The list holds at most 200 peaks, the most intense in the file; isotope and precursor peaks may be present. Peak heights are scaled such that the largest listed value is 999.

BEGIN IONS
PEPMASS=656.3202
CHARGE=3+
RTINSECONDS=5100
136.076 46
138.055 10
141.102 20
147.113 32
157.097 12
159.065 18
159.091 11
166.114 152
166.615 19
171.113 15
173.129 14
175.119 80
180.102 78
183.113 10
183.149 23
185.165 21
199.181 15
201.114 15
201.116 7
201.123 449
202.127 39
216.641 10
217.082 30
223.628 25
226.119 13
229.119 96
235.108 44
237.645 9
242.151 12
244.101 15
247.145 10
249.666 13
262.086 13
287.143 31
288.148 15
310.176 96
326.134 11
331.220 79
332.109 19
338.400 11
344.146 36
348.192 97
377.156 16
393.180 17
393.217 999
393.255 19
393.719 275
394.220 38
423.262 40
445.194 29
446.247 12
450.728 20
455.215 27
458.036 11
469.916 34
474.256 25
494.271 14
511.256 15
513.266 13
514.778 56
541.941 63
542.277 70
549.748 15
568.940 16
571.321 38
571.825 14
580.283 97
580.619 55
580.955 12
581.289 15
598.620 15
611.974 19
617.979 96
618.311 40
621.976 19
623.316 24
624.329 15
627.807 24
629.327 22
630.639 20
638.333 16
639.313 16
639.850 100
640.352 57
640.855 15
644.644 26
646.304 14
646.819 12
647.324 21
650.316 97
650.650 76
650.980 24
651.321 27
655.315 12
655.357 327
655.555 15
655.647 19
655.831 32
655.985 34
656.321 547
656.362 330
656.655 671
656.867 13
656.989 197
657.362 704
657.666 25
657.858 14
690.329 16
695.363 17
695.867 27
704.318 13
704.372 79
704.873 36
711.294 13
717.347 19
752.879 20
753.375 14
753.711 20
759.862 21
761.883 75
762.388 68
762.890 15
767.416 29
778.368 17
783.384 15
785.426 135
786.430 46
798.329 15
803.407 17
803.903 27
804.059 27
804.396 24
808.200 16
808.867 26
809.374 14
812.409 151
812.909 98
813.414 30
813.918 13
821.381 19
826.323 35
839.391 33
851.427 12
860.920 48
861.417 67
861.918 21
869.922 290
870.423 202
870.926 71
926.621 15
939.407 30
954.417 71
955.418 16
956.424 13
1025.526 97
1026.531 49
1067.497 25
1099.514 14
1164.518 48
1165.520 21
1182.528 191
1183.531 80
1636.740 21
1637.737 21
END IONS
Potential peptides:
1. DLDTDEHIKDPIEDRR (99%)
Modifications: none | Elemental formula: C81H131N25O32 | Calculated monoisotopic mass: 1965.9392 Da | Precursor mass error: -0.2 ppm | Explained intensity: 67% | Cleavages seen: 13 of 15 | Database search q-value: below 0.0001
Ion assignments: 166.11 is y2++ | 166.62 is y2++ iso1 | 175.12 is y1 | 201.12 is a2 | 202.13 is a2 iso1 | 217.08 is internal DT | 223.63 is y3++ | 229.12 is b2 | 326.13 is b3-H2O | 331.22 is y2 | 332.11 is internal DTD | 344.15 is b3 | 393.22 is y6++ | 393.72 is y6++ iso1 | 394.22 is y6++ iso2 | 445.19 is b4 | 446.25 is y3 | 450.73 is y7++ | 455.22 is internal DPIE | 494.27 is internal HIKD | 514.78 is y8++ | 541.94 is y13+++ | 542.28 is y13+++ iso1 | 571.32 is y9++ | 571.83 is y9++ iso1 | 580.28 is y14+++ | 580.62 is y14+++ iso1 | 580.96 is y14+++ iso2 | 581.29 is y14+++ iso3 | 617.98 is y15+++ | 618.31 is y15+++ iso1 | 639.85 is y10++ | 640.35 is y10++ iso1 | 640.86 is y10++ iso2 | 650.32 is precursor-H2O+++ | 650.65 is precursor-H2O+++ iso1 | 650.98 is precursor-H2O+++ iso2 | 656.32 is precursor+++ | 656.66 is precursor+++ iso1 | 656.99 is precursor+++ iso2 | 695.36 is y11-H2O++ | 695.87 is y11-H2O++ iso1 | 704.37 is y11++ | 704.87 is y11++ iso1 | 752.88 is y12-H2O++ | 753.38 is y12-H2O++ iso1 | 761.88 is y12++ | 762.39 is y12++ iso1 | 762.89 is y12++ iso2 | 767.42 is y6-H2O | 785.43 is y6 | 786.43 is y6 iso1 | 798.33 is a7 | 803.41 is y13-H2O++ | 803.90 is y13-NH3++ | 812.41 is y13++ | 812.91 is y13++ iso1 | 813.41 is y13++ iso2 | 813.92 is y13++ iso3 | 826.32 is b7 | 860.92 is y14-H2O++ | 861.42 is y14-NH3++ | 861.92 is y14-NH3++ iso1 | 869.92 is y14++ | 870.42 is y14++ iso1 | 870.93 is y14++ iso2 | 939.41 is b8 | 1067.50 is b9 | 1164.52 is b10-H2O | 1165.52 is b10-H2O iso1 | 1182.53 is b10 | 1183.53 is b10 iso1 | 1636.74 is b14 | 1637.74 is b14 iso1

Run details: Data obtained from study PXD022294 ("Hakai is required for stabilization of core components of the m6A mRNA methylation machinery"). Origin (species): Drosophila melanogaster. Conditions of this sample: strain: S2R+; material: cells; genotype: control knockdown (lacZ dsRNA). Digestion was done with trypsin. The mass spectrometer used was Q Exactive Plus, with HCD as the fragmentation method.